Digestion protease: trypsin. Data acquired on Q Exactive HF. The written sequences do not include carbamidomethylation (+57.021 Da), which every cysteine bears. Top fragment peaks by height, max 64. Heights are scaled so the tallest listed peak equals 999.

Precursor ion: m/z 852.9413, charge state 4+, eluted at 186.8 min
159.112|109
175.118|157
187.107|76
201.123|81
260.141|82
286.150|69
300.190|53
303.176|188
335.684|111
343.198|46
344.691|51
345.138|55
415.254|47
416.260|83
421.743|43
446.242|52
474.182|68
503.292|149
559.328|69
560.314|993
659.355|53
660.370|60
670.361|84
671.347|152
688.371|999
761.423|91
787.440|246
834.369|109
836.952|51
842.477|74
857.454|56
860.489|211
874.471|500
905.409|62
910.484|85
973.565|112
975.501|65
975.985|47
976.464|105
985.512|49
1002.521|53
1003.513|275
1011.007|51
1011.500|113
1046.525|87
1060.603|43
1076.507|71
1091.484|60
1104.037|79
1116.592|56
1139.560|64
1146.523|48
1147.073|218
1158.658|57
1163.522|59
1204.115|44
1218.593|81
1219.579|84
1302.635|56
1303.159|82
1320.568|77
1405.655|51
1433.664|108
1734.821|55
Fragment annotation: y1 at 175.12, y2 at 303.18, y3 at 416.26, y4 at 503.29, y5 at 560.31, y6 at 688.37, y6(2+) at 344.69, y7 at 787.44, y8 at 874.47, y9 at 1003.51, y10 at 1116.59, y19(2+) at 1011.01, y20(2+) at 1046.53, y21(2+) at 1104.04, y22(2+) at 1139.56, b2 at 260.14, b4 at 446.24, b5 at 559.33, b6 at 660.37, b7 at 761.42, b8 at 860.49, b10 at 1060.60, b13(2+) at 659.36, b17(2+) at 836.95, b18(2+) at 910.48, b20(2+) at 1002.52, b23(2+) at 1147.07, y2-NH3 at 286.15, y6-H2O at 670.36, y6-NH3 at 671.35, y6-H2O(2+) at 335.68, y8-NH3 at 857.45, y9-H2O at 985.51, b8-H2O at 842.48, b8-H2O(2+) at 421.74, b26-H2O(2+) at 1302.64, SV-CO internal at 159.11, SV internal at 187.11, TV internal at 201.12, SVI internal at 300.19, VTAA internal at 343.20, VITT internal at 415.25, PSSSD internal at 474.18, y19(2+)+i at 1011.50
Leading candidate: MKSVITTVVTAADAAGRFPSSSDLESVQGSIQR
Estimated confidence: near certain, 99%
Modifications: none | Molecular formula: C144H242N42O51S | Calculated monoisotopic mass: 3407.7355 Da | Mass error: +0.2 ppm | Share of listed intensity explained: 82% | Bonds covered: 24 of 32 | Residues whose order the peaks leave open: M1-K2, S3-V4, V9-T10, A15-R17, P19-S20, S21-D23